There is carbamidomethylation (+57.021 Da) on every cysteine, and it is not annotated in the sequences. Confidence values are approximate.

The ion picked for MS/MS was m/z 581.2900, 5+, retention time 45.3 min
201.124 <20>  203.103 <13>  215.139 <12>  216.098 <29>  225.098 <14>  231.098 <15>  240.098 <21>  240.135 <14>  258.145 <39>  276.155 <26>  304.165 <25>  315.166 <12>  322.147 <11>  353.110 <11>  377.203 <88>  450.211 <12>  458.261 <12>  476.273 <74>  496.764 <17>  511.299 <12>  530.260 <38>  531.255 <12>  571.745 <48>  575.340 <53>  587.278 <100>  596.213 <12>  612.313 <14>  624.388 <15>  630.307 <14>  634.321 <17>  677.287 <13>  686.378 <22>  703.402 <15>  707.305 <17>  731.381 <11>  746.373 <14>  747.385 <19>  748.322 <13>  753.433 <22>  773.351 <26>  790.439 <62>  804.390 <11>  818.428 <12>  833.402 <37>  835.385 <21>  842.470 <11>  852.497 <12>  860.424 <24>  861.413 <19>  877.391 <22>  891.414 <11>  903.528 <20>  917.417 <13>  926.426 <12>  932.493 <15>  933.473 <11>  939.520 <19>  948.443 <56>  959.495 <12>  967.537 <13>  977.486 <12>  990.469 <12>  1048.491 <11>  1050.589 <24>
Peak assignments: 276.155 is y2 +EK, 377.203 is y3 +T, 476.273 is y4 +V, 575.340 is y5 +V, 703.402 is y6 +Q, 790.439 is y7 +S, 903.528 is y8 +I, 1050.589 is y9 +F, 926.426 is b16++, 258.145 is y2-H2O, 458.261 is y4-H2O, 686.378 is y6-NH3, 959.495 is y16-H2O++, 917.417 is b16-H2O++, 315.166 is int(SQV), 450.211 is int(PSHQ)
Best hit: MPSHQGAEQQQQQHHVFISQVVTEK as its M+1 isotope
Conf.: probable, 90%
Formula: C124H193N39O40S | Bonds covered: 8 of 24 | Protein's organism: Homo sapiens | Precursor neutral mass: 2901.414 Da (M+1 peak) | Order taken from the database: M1-V16, E24-K25

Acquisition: The biological material was derived from Homo sapiens. Sample conditions: material: colon mucosa biopsy (sigmoid); clinical group: ulcerative colitis (non-inflamed tissue); method: nanoLC C18, Q Exactive Plus, positive DDA, label-free. Proteins were digested with trypsin. Fragmentation by HCD.